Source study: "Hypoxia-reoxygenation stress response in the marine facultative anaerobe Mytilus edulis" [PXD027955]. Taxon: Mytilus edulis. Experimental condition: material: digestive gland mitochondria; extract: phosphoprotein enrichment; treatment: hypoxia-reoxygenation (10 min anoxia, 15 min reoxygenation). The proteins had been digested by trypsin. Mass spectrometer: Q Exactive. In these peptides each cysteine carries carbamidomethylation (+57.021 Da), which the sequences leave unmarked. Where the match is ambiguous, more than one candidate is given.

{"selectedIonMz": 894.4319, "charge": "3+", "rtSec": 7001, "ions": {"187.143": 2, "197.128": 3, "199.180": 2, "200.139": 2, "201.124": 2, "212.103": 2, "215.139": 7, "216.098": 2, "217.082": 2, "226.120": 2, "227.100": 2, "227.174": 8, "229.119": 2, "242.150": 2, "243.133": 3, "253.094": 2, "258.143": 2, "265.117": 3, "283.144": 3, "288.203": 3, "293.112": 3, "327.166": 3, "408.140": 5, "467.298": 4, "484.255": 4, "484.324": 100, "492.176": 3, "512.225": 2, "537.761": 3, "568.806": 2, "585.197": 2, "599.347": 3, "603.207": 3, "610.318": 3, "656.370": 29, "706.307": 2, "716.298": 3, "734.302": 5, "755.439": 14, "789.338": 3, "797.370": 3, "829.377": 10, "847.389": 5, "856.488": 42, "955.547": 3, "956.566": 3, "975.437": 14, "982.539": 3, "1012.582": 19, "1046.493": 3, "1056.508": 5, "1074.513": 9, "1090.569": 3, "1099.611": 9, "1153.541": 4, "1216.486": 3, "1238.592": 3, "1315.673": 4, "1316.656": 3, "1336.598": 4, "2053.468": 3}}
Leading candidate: LEGDM[+15.9949]ATIQVYEDTSGVTVGDPVLR
Confidence in the match: 90%
PTMs: oxidation on M5
Monoisotopic mass: 2680.2902 Da
Error: -6.1 ppm
Bonds covered: 15 of 24
Protein: H(+)-transporting two-sector ATPase (MEDL_28798, A0A8S3S9G9)
Taxon: Mytilus edulis
Measured neutral mass: 2680.274 Da
Residues whose order the peaks leave open: L1-E2, G3-T7, Y11-E12, D13-T14, P22-V23, L24-R25
Peak labels:
y4	484.324
y8	856.488
y6	656.370
y10	1012.582
y7	755.439
b9	975.437
b8-H2O	829.377
b10	1074.513
y11	1099.611
a2	215.139
b8	847.389
b7	734.302
b10-H2O	1056.508
int YED	408.140
y4-NH3	467.298
y13	1315.673
y5	599.347
int YE	293.112
y9	955.547
b7-H2O	716.298
b2	243.133
y2	288.203
int PV	197.128
int YE-CO	265.117
a7	706.307
int GVT	258.143
int IQ	242.150
int VT	201.124
int DT	217.082